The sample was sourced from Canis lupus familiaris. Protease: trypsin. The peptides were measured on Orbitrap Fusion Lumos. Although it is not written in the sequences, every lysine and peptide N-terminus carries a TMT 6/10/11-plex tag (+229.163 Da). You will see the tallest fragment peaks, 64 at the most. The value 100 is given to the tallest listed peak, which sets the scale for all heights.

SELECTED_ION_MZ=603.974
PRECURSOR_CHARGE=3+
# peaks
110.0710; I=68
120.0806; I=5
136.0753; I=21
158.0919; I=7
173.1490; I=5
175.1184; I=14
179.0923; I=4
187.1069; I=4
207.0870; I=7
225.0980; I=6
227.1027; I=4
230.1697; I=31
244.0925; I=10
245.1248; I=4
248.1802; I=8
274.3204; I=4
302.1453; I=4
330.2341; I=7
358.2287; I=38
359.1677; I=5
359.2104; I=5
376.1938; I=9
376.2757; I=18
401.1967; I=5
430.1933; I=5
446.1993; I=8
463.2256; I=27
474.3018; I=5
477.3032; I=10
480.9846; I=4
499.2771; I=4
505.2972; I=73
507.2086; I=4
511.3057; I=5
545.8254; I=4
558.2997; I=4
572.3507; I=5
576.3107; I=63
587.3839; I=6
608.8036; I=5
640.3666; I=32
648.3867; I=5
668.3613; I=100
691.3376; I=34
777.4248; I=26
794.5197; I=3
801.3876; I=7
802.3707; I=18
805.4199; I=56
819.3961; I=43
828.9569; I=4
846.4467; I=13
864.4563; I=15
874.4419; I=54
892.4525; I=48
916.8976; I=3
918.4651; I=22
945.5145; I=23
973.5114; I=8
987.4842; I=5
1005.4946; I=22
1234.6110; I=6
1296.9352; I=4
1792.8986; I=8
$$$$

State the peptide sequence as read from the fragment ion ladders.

Precursor (3+) at m/z 603.974: neutral mass 1808.900 Da.

Stepping through the y ions from the C-terminus, beginning from water plus a proton (19.018):
y1 175.1184: +156.1006 = R
y 376.1938: +201.0754 = a gap consistent with N + S
y 463.2256: +87.0318 = S
y 576.3107: +113.0851 = L/I
y 691.3376: +115.0269 = D
y 819.3961: +128.0585 = Q
y 918.4651: +99.0690 = V
y 1005.4946: +87.0295 = S
Last y -> MH+ (whole peptide): 804.41 = a stretch that the mass alone does not identify

b ions: N-terminus first, starting mass one proton (1.007):
b1 358.2287: +357.2214 = Q with the terminal +229.16
b2 505.2972: +147.0685 = F
b3 668.3613: +163.0641 = Y
b4 805.4199: +137.0586 = H
b5 892.4525: +87.0326 = S
b 1234.6110: +342.1585 = a stretch that the mass alone does not identify

These steps get as far as QFYHSVQDLS{201.0754}R, leaving the gaps open. Any L could be I.

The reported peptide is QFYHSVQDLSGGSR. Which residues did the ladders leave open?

GGS weighs 201.075, for the gap of 201.0754.
The peptide's calculated mass is 1808.901 Da.

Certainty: almost certain
Marked peaks: imm H (110.0710), imm F (120.0806), imm Y (136.0753), y1-NH3 (158.0919), y1 (175.1184), internal SV (187.1069), internal HS-H2O (207.0870), internal HS (225.0980), intact tag (230.1697), internal QD (244.0925), y2-NH3 (245.1248), y3-NH3 (302.1453), a1 (330.2341), b1 (358.2287), y4-NH3 (359.1677), y4 (376.1938), y8-H2O(2+) (401.1967), internal SVQD (430.1933), y5-NH3 (446.1993), y5 (463.2256), a2 (477.3032), b2 (505.2972), y6-H2O (558.2997), y6 (576.3107), b8-H2O(2+) (608.8036), a3 (640.3666), b3 (668.3613), y7 (691.3376), a4 (777.4248), y8-H2O (801.3876), y8-NH3 (802.3707), b4 (805.4199), y8 (819.3961), a5 (864.4563), b5-H2O (874.4419), b5 (892.4525), y9 (918.4651), b6-H2O (973.5114), y10-H2O (987.4842), y10 (1005.4946), b8 (1234.6110)